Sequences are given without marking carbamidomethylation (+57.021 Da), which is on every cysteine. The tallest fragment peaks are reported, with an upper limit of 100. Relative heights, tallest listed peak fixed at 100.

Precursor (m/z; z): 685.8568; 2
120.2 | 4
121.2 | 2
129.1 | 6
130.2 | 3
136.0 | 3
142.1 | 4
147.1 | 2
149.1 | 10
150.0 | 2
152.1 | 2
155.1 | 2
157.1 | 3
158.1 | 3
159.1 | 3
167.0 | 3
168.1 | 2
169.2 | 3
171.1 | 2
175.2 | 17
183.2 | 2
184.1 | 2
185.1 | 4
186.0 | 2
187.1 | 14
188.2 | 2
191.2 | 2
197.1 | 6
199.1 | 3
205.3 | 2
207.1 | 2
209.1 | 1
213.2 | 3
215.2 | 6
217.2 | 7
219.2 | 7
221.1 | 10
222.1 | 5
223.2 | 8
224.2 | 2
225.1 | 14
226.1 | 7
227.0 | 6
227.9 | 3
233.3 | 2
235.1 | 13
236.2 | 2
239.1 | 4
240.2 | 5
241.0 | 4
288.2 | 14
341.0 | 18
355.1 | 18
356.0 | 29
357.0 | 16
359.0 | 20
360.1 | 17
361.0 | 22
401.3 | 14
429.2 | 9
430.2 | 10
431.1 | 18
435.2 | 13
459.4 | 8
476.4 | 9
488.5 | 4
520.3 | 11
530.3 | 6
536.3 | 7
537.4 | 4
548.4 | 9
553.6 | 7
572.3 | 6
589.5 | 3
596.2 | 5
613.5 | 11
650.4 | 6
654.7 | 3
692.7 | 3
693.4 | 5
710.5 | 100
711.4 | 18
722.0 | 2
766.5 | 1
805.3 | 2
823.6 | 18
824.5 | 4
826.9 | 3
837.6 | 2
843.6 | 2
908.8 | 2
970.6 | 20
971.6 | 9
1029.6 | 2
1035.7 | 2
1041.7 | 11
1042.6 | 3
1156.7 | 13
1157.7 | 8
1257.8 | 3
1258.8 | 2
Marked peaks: 175.2 y1 +R | 476.4 y4 +VSD | 613.5 y5 +H | 710.5 y6 +P | 356.0 y6 2+ | 823.6 y7 +I | 970.6 y8 +F | 1041.7 y9 +A | 1156.7 y10 +D | 1257.8 y11 +T | 215.2 b2 +LT | 401.3 b4 +DA | 548.4 b5 +F | 158.1 y1-NH3 | 459.4 y4-NH3 | 693.4 y6-NH3 | 530.3 b5-H2O | 187.1 a2 | 520.3 a5 | 120.2 F immonium | 711.4 y6 isotope | 824.5 y7 isotope | 971.6 y8 isotope | 1042.6 y9 isotope | 1157.7 y10 isotope | 1258.8 y11 isotope
Suggested sequence: LTDAFIPHVSDR
Probability: 99%
Mods: none
Molecular formula: C61H95N17O19
Precursor error: +0.0 ppm
Bond coverage: 9 of 11
Residues whose order the peaks leave open: V9-D11

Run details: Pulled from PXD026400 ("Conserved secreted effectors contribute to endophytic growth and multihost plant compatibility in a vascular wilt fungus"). Taxonomy: Fusarium oxysporum f. sp. lycopersici 4287. The sample: strain: 4287; extract: secreted proteins, 3 kDa cutoff concentrate, in-gel trypsin digest. Digestion: trypsin. Instrument = LTQ Orbitrap Elite. The fragment scans are low resolution (about ±0.5 m/z).